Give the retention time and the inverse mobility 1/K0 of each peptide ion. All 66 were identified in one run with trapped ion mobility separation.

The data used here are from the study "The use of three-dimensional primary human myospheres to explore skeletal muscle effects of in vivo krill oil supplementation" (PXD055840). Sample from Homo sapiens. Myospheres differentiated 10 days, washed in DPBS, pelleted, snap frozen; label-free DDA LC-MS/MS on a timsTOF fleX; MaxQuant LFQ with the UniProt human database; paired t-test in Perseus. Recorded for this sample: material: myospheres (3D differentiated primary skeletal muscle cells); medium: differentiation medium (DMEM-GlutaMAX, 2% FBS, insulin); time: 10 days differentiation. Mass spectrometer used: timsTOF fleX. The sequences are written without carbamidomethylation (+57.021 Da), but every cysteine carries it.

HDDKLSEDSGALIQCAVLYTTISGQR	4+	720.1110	35.5	0.964
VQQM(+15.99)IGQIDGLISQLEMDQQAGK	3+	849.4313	39.8	1.046
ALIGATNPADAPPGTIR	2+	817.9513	24.1	1.041
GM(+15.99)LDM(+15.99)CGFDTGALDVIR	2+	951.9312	33.5	1.106
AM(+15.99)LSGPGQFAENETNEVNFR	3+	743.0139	28.4	0.912
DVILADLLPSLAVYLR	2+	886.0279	42.1	1.133
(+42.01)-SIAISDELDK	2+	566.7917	21.8	0.876
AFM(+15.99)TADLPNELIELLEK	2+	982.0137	42.1	1.164
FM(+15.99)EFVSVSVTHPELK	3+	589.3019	28.0	0.881
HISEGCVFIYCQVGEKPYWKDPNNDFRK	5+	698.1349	26.2	0.892
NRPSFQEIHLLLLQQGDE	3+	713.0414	34.2	0.881
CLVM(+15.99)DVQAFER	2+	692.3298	28.4	0.940
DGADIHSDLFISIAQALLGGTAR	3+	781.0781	42.1	1.008
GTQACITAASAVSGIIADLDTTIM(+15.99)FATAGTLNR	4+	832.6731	42.2	1.074
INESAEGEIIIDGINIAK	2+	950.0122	35.7	1.116
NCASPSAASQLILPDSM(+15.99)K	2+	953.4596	26.1	1.092
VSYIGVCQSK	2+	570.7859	16.4	0.856
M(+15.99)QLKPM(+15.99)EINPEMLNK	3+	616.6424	22.3	0.862
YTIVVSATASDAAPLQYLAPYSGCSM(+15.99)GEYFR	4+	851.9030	39.5	1.048
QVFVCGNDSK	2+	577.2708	12.0	0.861
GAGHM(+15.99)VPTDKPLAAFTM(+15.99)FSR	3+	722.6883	26.7	0.881
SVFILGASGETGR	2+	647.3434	27.7	0.917
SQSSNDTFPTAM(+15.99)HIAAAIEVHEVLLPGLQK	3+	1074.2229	36.9	1.227
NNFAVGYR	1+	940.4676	17.0	1.277
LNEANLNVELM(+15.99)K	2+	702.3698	23.5	0.949
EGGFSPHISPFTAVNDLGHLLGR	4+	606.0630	39.9	0.889
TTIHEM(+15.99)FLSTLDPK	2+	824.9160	26.5	1.064
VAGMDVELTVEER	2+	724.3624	28.6	0.990
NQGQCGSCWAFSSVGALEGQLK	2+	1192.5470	35.7	1.256
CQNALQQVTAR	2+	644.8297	17.0	0.891
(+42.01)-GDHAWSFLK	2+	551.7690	31.7	0.863
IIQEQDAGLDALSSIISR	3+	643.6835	39.0	0.903
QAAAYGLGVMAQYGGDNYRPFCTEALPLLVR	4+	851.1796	40.1	1.037
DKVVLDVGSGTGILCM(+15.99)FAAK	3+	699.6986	34.8	0.960
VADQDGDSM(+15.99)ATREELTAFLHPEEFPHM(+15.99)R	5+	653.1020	30.8	0.895
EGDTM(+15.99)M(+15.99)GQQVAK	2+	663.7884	5.5	0.882
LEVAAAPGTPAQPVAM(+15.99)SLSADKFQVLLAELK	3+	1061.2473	40.7	1.107
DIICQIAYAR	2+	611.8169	29.4	0.890
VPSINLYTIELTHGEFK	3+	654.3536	34.9	0.882
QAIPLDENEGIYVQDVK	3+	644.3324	29.3	0.887
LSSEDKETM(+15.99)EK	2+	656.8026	4.6	0.899
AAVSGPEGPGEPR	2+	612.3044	14.7	0.887
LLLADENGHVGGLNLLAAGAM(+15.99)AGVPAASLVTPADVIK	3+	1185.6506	41.4	1.164
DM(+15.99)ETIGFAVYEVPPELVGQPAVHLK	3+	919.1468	38.0	0.992
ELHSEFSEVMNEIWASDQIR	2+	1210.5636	40.5	1.251
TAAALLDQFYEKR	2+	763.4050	30.1	1.065
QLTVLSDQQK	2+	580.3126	17.3	0.884
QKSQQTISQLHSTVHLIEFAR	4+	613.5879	25.3	0.897
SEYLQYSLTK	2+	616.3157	23.7	0.901
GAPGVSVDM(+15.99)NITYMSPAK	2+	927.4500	25.8	1.100
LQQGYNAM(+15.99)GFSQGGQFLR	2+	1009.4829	27.3	1.125
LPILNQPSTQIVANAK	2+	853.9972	28.7	1.097
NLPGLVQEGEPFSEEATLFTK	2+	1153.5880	38.5	1.243
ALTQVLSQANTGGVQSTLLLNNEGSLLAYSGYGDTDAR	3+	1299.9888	40.1	1.198
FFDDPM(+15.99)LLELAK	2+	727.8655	36.7	0.980
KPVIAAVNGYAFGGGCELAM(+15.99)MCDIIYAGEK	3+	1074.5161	38.5	1.055
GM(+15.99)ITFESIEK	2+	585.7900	24.4	0.863
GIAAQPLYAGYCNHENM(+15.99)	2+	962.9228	23.6	1.095
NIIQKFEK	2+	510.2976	17.8	0.859
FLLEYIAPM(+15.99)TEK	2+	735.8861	34.3	0.989
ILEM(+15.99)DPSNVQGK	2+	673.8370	12.4	0.904
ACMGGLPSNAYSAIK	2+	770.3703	25.4	1.010
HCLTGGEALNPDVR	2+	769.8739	17.9	0.970
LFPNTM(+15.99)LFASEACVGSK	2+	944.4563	33.1	1.126
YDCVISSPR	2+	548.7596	15.6	0.864
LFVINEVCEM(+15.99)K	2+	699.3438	28.4	0.959